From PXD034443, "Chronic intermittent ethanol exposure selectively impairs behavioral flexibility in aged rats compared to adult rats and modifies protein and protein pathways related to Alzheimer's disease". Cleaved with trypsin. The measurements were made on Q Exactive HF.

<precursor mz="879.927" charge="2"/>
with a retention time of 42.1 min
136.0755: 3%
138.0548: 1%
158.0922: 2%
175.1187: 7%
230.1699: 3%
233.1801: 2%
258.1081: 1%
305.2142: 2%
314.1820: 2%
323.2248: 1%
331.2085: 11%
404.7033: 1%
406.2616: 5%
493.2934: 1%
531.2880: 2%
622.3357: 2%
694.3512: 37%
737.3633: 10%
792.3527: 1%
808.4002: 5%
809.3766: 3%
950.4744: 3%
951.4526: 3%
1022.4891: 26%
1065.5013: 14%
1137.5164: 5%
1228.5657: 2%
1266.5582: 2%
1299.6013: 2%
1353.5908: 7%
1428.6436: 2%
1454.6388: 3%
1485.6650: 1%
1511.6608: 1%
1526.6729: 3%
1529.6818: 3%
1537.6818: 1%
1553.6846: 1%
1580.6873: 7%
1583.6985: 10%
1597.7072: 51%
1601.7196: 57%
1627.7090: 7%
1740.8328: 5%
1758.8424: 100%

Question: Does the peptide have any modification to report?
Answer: Yes, the peptide carries a TMTpro tag on the N-terminus.

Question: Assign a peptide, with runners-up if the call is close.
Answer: (+304.21)-TSEDAAADYAEGVR, very strong

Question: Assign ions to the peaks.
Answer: y1 at 175.1187 | y3 at 331.2085 | y5 at 531.2880 | y6 at 694.3512 | y7 at 809.3766 | y9 at 951.4526 | y10 at 1022.4891 | y11 at 1137.5164 | y12 at 1266.5582 | y13 at 1353.5908 | b1 at 406.2616 | b2 at 493.2934 | b3 at 622.3357 | b4 at 737.3633 | b5 at 808.4002 | b7 at 950.4744 | b8 at 1065.5013 | b9 at 1228.5657 | b10 at 1299.6013 | b11 at 1428.6436 | b12 at 1485.6650 | y1-NH3 at 158.0922 | y3-NH3 at 314.1820 | y7-NH3 at 792.3527 | prec at 1758.8424 | int DAA at 258.1081 | Imm-Y at 136.0755 | tag ion at 305.2142

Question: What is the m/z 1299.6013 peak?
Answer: The m/z 1299.6013 peak is b10, meaning the first 10 residues (TSEDAAADYA), charge 1+.